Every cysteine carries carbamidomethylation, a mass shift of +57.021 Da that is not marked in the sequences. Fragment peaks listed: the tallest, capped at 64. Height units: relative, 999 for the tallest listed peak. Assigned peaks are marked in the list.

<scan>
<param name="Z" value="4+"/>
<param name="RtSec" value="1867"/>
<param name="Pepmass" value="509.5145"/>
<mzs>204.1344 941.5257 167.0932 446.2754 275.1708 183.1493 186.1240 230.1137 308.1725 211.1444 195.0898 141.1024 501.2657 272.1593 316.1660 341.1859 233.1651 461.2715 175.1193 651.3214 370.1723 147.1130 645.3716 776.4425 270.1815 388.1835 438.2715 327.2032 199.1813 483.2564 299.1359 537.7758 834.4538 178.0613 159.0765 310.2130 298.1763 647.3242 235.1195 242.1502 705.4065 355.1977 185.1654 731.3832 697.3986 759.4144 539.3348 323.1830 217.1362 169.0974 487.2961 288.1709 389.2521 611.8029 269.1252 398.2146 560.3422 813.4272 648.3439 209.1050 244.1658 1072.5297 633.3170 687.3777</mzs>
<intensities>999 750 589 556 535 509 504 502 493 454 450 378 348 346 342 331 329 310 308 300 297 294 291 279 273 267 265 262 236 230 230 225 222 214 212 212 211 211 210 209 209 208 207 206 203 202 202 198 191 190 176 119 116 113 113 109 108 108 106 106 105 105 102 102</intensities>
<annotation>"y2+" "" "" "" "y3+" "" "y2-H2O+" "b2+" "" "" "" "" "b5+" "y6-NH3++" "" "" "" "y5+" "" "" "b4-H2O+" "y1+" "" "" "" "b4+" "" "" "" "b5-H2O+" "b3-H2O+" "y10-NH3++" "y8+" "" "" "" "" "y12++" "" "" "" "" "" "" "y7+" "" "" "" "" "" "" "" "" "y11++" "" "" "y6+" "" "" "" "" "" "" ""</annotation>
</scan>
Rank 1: TQSALLQAMQEHHVSVAGK
Conf.: very high
Chemical formula: C86H143N27O28S; Error: -1.4 ppm; Matched intensity: 33%; Bonds covered: 12 of 18; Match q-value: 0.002

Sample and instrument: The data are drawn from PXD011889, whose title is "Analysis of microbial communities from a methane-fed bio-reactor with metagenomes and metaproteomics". The sample: organism: bioreactor microbial community (Methylocystis, Pseudoxanthomonas, Meiothermus); treatment: methane with selenate as electron acceptor. Proteins were digested with trypsin. MS2 spectra: HCD, acquired on Q Exactive Plus.